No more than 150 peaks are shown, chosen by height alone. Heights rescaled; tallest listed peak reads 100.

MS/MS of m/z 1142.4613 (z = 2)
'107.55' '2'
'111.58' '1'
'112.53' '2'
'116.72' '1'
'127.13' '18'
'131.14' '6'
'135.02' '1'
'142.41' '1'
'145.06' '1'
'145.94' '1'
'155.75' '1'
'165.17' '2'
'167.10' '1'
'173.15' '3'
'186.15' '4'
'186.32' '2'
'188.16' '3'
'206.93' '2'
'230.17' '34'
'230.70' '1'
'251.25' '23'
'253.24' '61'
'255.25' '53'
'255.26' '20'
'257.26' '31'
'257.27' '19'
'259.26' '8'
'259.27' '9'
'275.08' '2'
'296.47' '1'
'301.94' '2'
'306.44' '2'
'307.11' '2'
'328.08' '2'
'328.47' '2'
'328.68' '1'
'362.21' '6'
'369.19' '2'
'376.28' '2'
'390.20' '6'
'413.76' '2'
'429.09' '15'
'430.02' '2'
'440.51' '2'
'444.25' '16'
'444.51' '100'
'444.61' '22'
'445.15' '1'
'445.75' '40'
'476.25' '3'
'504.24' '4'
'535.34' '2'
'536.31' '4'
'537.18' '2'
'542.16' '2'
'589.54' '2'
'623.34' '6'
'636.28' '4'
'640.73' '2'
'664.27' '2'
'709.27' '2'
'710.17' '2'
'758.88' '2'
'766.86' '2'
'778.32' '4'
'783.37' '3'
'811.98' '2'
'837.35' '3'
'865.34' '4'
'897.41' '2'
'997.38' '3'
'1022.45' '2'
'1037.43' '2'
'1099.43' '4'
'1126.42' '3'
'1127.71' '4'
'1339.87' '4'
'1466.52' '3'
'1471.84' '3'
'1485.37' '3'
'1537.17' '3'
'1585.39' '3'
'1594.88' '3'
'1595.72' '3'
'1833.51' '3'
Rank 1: (+229.16)-C(+57.02)NC(+57.02)GGSC(+57.02)TC(+57.02)TNC(+57.02)SC(+57.02)K(+229.16), 90%
Elemental formula: C78[13C]8H144N26[15N]2O32S6
Error: +2.0 ppm
From protein: Metallothionein (A0A3Q2FS41)
Location: 11-25
Taxon: Cyprinodon variegatus
Neutral mass: 2282.908 Da
Labelled peaks: reporter ion = 127.13, reporter ion = 131.14, tag ion = 230.17, a1+ = 362.21, y1+ = 376.28, b1+ = 390.20, a2+ = 476.25, b2+ = 504.24, y2+ = 536.31, y3+ = 623.34, a3+ = 636.28, b3+ = 664.27, b5+ = 778.32, y4+ = 783.37, a6+ = 837.35, b6+ = 865.34, y5+ = 897.41, b8+ = 1126.42

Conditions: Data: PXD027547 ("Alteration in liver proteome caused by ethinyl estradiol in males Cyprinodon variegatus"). Sample: Cyprinodon variegatus. Conditions of this sample: run type: fraction series; material: liver; sex: male; TMT mix: 5 ethinyl estradiol 100 ng/L pools and 5 solvent control (DMSO) pools; time: 7 days exposure. Proteins were subjected to digestion with trypsin. Run on LTQ Orbitrap Elite.